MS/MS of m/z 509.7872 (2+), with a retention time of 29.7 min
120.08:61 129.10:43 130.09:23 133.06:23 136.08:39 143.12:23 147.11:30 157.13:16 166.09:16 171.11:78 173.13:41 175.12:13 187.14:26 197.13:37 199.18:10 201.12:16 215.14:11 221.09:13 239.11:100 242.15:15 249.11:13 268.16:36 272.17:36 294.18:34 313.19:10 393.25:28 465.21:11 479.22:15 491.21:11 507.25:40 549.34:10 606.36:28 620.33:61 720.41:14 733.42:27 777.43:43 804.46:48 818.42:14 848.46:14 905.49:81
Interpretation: LGAGNGGVVFK
How sure: almost certain, 99%
Cleavages seen: 9 of 10; Precursor neutral mass: 1017.560 Da; Peptide ends: one end was not made by the enzyme; Residues the ladder does not order: G7-V8
Peak assignments: {"immonium F": 120.08, "y1-18": 129.10, "y1-17": 130.09, "a2": 143.12, "y1": 147.11, "b2": 171.11, "b3": 242.15, "y2": 294.18, "int. GGVV": 313.19, "y3": 393.25, "y5": 549.34, "y6": 606.36, "y7": 720.41, "y8": 777.43, "y9": 848.46, "y10": 905.49}

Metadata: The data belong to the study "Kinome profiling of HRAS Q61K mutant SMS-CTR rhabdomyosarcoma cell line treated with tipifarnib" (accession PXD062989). Species of origin: Homo sapiens. Sample conditions: strain: SMS-CTR; material: rhabdomyosarcoma cell line; genotype: HRAS Q61K mutant; extract: multiplexed kinase inhibitor bead enrichment. Enzyme used for proteolysis: trypsin. For these measurements the instrument was Q Exactive HF and fragmentation was done by HCD.